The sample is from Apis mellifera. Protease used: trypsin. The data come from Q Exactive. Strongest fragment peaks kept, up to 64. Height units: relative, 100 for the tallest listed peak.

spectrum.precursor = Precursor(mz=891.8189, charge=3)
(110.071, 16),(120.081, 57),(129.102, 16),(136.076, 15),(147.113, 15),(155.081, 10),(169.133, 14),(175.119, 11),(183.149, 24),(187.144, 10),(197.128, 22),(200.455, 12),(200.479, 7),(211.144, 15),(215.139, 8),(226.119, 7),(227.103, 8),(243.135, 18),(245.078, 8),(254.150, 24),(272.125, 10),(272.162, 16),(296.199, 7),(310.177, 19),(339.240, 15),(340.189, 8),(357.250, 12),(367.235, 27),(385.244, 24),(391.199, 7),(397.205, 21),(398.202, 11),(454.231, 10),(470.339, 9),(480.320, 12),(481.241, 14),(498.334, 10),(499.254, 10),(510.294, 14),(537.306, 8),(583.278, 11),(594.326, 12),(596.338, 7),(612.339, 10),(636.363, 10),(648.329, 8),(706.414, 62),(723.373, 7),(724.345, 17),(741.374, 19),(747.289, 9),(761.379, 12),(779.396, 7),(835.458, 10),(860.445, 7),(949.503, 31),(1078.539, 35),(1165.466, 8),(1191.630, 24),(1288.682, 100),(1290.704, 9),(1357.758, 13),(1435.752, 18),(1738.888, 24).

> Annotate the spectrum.
147.113: y1
310.177: y2
397.205: y3
510.294: y4
706.414: y6
835.458: y7
949.503: y8
1078.539: y9
1191.630: y10
1288.682: y11
1435.752: y12
272.162: b3
385.244: b4
498.334: b5
129.102: y1-H2O
254.150: b3-H2O
367.235: b4-H2O
480.320: b5-H2O
357.250: a4
470.339: a5
169.133: internal PV-CO
183.149: internal IP-CO
187.144: internal TI-CO
197.128: internal PV
211.144: internal IP
215.139: internal TI
227.103: internal EP
243.135: internal IE
340.189: internal PLE
398.202: internal PVSN
454.231: internal PLEN
499.254: internal PVSNT
583.278: internal PLENE
612.339: internal PVSNTI
120.081: immonium F
136.076: immonium Y

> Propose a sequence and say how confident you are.
LGTIIPVSNTIEFPLENEPVLSYK (confidence 99%)

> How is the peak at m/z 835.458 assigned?
Assignment for m/z 835.458: y7, i.e. the last 7 residues (EPVLSYK), charge 1+.

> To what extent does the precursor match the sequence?
The error is +1.3 ppm, given a calculated m/z of 891.8177.